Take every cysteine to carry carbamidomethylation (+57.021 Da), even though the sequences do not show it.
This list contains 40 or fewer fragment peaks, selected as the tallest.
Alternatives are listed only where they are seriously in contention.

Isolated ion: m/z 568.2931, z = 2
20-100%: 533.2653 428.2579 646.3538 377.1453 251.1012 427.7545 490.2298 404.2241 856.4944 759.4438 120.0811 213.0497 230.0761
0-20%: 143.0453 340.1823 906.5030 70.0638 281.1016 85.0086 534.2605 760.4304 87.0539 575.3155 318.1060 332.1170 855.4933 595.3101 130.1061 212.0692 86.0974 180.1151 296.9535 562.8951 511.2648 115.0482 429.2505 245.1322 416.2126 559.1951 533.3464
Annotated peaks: 404.2241 is y4, 533.2653 is y5 +E, 646.3538 is y6 +L, 759.4438 is y7 +L, 906.5030 is y8 +F, 511.2648 is y9^2 +D, 230.0761 is b2 +ND, 377.1453 is b3 +F, 490.2298 is b4 +L, 212.0692 is b2-H2O, 213.0497 is b2-NH3, 87.0539 is a1, 86.0974 is Imm-L/I, 120.0811 is Imm-F
Peptide call: NDFLLEATGR (high)
Mods: none
Molecular formula: C49H78N14O17
Calculated mass: 1134.5669 Da
Precursor error: +4.1 ppm
Explained intensity: 48%
Bond coverage: 6 of 9
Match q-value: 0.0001
Taxon: Haloferax mediterranei
Residues whose order the peaks leave open: A7-R10

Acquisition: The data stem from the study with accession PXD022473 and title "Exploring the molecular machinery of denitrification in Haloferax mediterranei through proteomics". This one is from Haloferax mediterranei ATCC 33500. Sample conditions: strain: R-4 (ATCC 33500); material: membrane fraction (detergent micelles); genotype: wild type; treatment: anaerobic with 50 mM nitrate (denitrifying); time: 6 days anaerobic incubation; medium: 20% salt water with 0.5% yeast extract; extract: Triton X-100 solubilised membrane proteins; method: reversed-phase peptide LC, positive ESI QTOF, Auto MS/MS. Digested with trypsin. The spectra were recorded with CID fragmentation.